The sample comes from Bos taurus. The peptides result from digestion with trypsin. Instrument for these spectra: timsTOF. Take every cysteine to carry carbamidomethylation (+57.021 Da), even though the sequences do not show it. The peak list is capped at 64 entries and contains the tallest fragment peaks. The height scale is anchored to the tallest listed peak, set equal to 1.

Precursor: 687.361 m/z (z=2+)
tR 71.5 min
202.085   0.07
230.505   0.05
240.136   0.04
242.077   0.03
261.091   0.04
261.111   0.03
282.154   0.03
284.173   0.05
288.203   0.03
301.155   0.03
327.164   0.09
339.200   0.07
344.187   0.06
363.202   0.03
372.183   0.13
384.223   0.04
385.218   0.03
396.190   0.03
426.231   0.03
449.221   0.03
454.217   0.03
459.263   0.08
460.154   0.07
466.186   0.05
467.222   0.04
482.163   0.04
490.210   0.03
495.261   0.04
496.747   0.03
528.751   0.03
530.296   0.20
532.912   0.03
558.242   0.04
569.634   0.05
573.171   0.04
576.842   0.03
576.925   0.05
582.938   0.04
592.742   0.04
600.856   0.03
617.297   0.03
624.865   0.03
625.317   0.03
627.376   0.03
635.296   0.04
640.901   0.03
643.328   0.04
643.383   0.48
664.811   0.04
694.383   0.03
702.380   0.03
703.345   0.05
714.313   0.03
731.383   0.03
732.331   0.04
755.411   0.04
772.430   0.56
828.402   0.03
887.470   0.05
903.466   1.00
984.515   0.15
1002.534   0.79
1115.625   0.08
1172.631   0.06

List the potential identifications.
NSGIVMEIANGLR
Chance of being right: 99%
Could also be: nothing close

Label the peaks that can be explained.
b2 = 202.085; b3-17 = 242.077; internal ME = 261.091; y2 = 288.203; b4 = 372.183; y4 = 459.263; y5 = 530.296; y6 = 643.383; b7-17 = 714.313; y7-17 = 755.411; y7 = 772.430; y8 = 903.466; y9-18 = 984.515; y9 = 1002.534; y10 = 1115.625; y11 = 1172.631

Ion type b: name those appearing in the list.
b2 and b4.

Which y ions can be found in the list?
y2, y4, y5, y6, y7, y8, y9, y10 and y11.

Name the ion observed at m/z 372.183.
m/z 372.183 is labelled b4, which refers to the first 4 residues (NSGI), charge 1+.

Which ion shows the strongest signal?
The peak at m/z 903.466 is the ion y8, which here means the last 8 residues (MEIANGLR), charge 1+.